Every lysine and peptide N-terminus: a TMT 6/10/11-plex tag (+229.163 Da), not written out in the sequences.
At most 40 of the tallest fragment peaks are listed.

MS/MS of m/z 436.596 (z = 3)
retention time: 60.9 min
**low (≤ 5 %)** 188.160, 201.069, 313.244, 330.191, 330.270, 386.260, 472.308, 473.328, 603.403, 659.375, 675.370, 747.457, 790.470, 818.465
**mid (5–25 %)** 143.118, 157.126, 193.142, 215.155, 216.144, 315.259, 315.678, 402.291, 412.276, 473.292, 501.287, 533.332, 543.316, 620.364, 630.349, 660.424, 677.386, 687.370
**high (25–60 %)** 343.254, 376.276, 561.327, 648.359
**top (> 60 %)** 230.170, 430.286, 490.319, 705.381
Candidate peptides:
- ISMSGLNK (99%)
Modified residues: only the fixed ones
Formula: C51[13C]8H104N12[15N]2O16S
Monoisotopic mass: 1306.7685 Da
Intensity explained: 88%
Cleavages seen: 7 of 7
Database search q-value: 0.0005
Protein: Aspartate aminotransferase, cytoplasmic (Got1, Q8IHB4)
Protein positions: 412-419
Protein's organism: Drosophila melanogaster
Fragment matches: 230.17 is whole tag, 315.26 is a1, 343.25 is b1, 376.28 is y1, 402.29 is a2, 412.28 is b2-H2O, 430.29 is b2, 472.31 is y2-H2O, 473.29 is y2-NH3, 490.32 is y2, 533.33 is a3, 543.32 is b3-H2O, 561.33 is b3, 603.40 is y3, 620.36 is a4, 630.35 is b4-H2O, 648.36 is b4, 660.42 is y4, 677.39 is a5, 687.37 is b5-H2O, 705.38 is b5, 747.46 is y5, 790.47 is a6, 818.47 is b6

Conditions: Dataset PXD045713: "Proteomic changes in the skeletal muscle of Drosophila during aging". Sample species: Drosophila melanogaster. The study asks how the skeletal muscle proteome of Drosophila changes with age, as part of work on the ubiquitin-conjugating enzyme UBE2D/eff in proteostasis. Thoraces from young (1-week) and old (8-week) male w1118 flies (5 biological replicates each) were TMT-labelled, pooled and fractionated, so every run holds all samples. Experimental condition: run type: fraction series; strain: w1118; material: thorax (skeletal muscle), male; mixed conditions: age 1 week and 8 weeks; fraction: 9. The digest was prepared with trypsin. Instrument used: Orbitrap Fusion. Fragmentation used: HCD.